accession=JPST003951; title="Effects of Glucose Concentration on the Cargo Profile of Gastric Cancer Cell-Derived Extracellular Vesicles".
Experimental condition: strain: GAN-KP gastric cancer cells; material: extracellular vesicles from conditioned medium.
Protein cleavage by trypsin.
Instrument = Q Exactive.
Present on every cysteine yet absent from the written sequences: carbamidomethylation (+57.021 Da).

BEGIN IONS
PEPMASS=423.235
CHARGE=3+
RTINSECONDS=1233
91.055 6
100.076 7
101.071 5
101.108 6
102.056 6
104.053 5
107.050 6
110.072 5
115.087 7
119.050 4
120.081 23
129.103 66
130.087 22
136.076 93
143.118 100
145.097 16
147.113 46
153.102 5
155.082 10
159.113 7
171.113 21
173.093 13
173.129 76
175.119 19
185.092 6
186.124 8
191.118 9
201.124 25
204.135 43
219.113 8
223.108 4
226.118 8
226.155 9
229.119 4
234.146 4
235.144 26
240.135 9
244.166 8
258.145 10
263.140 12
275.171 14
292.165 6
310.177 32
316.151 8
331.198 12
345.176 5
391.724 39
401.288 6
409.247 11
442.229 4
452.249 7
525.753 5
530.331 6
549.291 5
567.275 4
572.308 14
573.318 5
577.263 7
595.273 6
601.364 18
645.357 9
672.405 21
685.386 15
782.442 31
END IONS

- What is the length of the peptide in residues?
  It contains 12 residues.

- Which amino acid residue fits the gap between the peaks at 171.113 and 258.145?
  The peaks are 87.032 apart, matching serine (S) with residue mass 87.032.

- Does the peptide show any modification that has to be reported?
  The answer is no.

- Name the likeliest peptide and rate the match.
  * GLSLDPPKEPSK, probability 99%

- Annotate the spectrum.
  147.113 y1, 234.146 y2, 331.198 y3, 685.386 y6, 782.442 y7, 391.724 y7^2, 549.291 y10^2, 171.113 b2, 258.145 b3, 129.103 y1-H2O, 130.087 y1-NH3, 442.229 y4-H2O, 153.102 b2-H2O, 240.135 b3-H2O, 143.118 a2, 316.151 internal SLD, 452.249 internal PPKE, 101.108 Imm-K, 102.056 Imm-E

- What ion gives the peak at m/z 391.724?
  The peak at m/z 391.724 is y7^2: the last 7 residues (PPKEPSK), charge 2+.

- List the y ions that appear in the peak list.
  y1, y2, y3, y6, y7 and y10.

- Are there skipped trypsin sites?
  1: after K8.

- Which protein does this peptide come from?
  Multivesicular body subunit 12A (Mvb12a, Q78HU3), residues 166 to 177.